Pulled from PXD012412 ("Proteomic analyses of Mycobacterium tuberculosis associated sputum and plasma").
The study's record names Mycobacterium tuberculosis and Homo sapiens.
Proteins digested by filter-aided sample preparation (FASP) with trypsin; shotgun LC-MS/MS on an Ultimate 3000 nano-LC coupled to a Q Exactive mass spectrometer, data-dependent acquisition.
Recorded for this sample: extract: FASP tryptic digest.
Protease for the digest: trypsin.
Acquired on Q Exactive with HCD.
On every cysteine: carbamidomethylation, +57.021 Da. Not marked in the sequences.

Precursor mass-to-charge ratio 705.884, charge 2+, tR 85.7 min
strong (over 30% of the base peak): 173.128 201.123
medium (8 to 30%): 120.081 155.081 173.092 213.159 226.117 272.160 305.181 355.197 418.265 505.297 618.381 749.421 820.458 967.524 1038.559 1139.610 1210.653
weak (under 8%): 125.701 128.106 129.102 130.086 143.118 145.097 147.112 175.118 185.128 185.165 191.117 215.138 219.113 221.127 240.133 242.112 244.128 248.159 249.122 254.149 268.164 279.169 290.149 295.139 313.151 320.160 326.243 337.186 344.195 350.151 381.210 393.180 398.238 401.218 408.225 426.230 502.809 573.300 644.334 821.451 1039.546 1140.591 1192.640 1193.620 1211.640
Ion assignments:
y1 147.11
y2 248.16
y3 305.18
y4 418.27
y5 505.30
y6 618.38
y7 749.42
y8 820.46
y9 967.52
y10 1038.56
y11 1139.61
y12 1210.65
b2 201.12
b3 272.16
y1-H2O 129.10
y1-NH3 130.09
y12-H2O 1192.64
y12-NH3 1193.62
b3-H2O 254.15
b4-H2O 355.20
b5-H2O 426.23
b6-H2O 573.30
b7-H2O 644.33
a2 173.13
int AT-CO 145.10
int AT-H2O 155.08
int AT 173.09
int IA 185.13
int AF-CO 191.12
int AF 219.11
int ATA-H2O 226.12
int ATA 244.13
int AFA 290.15
int TAF 320.16
int FAM 350.15
imm. F 120.08
ID: SIATAFAMLSLGTK, probability 99%
Molecular formula: C63H107N15O19S; Calculated monoisotopic mass: 1409.7588 Da; Intensity explained: 83%; Bond coverage: 12 of 13; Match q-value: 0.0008; From protein: Alpha-1-antitrypsin (SERPINA1, P01009); Taxon: Homo sapiens; Specificity: one end was not made by the enzyme